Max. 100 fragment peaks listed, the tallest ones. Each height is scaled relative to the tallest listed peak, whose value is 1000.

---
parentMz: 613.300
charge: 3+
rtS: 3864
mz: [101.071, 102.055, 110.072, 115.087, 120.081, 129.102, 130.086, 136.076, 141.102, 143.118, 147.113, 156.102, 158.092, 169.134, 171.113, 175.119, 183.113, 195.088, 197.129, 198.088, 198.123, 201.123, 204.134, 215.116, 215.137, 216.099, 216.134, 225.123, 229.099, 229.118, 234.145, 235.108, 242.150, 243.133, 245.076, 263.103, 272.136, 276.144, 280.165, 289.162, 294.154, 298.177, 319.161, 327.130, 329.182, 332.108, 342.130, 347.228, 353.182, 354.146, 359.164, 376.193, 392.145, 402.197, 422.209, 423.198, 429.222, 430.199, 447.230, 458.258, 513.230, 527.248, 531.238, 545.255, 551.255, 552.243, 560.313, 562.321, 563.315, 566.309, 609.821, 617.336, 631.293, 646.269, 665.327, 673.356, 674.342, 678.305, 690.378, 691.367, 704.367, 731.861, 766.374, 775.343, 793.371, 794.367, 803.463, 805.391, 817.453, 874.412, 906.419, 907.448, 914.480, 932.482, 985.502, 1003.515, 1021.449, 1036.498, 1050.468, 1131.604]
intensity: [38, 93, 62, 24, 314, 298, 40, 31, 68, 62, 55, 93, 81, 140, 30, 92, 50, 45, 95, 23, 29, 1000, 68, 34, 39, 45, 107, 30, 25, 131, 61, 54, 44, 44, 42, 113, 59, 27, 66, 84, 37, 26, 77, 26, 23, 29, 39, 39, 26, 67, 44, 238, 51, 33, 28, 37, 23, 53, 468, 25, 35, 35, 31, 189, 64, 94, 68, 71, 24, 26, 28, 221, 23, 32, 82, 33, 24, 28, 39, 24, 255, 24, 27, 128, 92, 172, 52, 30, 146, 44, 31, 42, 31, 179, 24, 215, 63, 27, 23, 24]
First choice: DIFDESKADLSGIASGGR
P(correct): 99%
Modified residues: none; Elemental formula: C77H124N22O30; Intensity explained: 57%; Measured neutral mass: 1836.878 Da; Residues whose order the peaks leave open: D1-I2, F3-D4
Peak annotations: a2 201.123, y5 447.230, Imm-F 120.081, y8 704.367, y7 617.336, y11 1003.515, y10 932.482, y9 817.453, b2 229.118, FD internal 263.103, SK internal 216.134, Imm-E 102.055, y1 175.119, y3 289.162, y1-NH3 158.092, y6 560.313, b9 1021.449, GI-CO internal 143.118, y3-NH3 272.136, FD-CO internal 235.108, y5-NH3 430.199, FDE internal 392.145, ASG internal 216.099, y4-NH3 359.164, GIA internal 242.150, DE internal 245.076, y2-NH3 215.116, SKAD internal 402.197, b8 906.419, y10-H2O 914.480, GI internal 171.113, y16++ 805.391, SK-H2O internal 198.123, DES internal 332.108, y13++ 609.821, b15-H2O++ 766.374, y12++ 566.309, y11-H2O 985.502, y12 1131.604, b14++ 731.861, y14++ 674.342, y5-H2O 429.222, SGIA internal 329.182, ASG-H2O internal 198.088

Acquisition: The biological material was derived from Homo sapiens. Sample conditions: material: cell culture supernatant; extract: secreted protein fraction; treatment: interleukin 1-beta; method: data-dependent LC-MS/MS, Q Exactive, label-free. Digested with trypsin. Note that fragmentation was by HCD.